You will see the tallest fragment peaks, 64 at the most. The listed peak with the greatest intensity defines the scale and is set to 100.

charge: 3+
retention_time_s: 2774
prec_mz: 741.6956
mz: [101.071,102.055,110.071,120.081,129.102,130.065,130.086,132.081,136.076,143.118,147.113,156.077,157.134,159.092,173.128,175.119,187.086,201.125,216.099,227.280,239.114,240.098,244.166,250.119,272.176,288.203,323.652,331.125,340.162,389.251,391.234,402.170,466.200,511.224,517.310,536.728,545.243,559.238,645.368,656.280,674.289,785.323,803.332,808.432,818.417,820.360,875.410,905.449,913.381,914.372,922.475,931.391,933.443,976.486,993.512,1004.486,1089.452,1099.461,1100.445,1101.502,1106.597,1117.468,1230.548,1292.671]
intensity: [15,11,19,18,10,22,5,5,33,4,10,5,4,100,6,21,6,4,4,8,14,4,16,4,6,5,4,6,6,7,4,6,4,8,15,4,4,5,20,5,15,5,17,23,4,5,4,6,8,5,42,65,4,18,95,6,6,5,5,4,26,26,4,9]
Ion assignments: 175.12 is y1, 288.20 is y2, 389.25 is y3, 517.31 is y4, 645.37 is y5, 808.43 is y6, 922.48 is y7, 993.51 is y8, 1106.60 is y9, 1292.67 is y10, 239.11 is b2, 340.16 is b3, 511.22 is b5, 674.29 is b6, 803.33 is b7, 402.17 is b7 2+, 931.39 is b8, 466.20 is b8 2+, 1117.47 is b9, 559.24 is b9 2+, 1230.55 is b10, 905.45 is y7-NH3, 976.49 is y8-NH3, 933.44 is y15-H2O 2+, 656.28 is b6-H2O, 785.32 is b7-H2O, 913.38 is b8-H2O, 914.37 is b8-NH3, 1099.46 is b9-H2O, 1100.45 is b9-NH3, 101.07 is imm. Q, 102.06 is imm. E, 110.07 is imm. H, 136.08 is imm. Y, 159.09 is imm. W
What it could be: {"THTGNYEQWIANYQQTLR": "almost certain, 99%"}
PTMs: none
Calculated monoisotopic mass: 2222.0505 Da
Precursor error: +6.5 ppm
Share of listed intensity explained: 78%
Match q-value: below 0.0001
Observed mass: 2222.065 Da
Residues the ladder does not order: T1-H2, G4-N5

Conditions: Protein digestion was performed with trypsin. Which fragmentation method? HCD.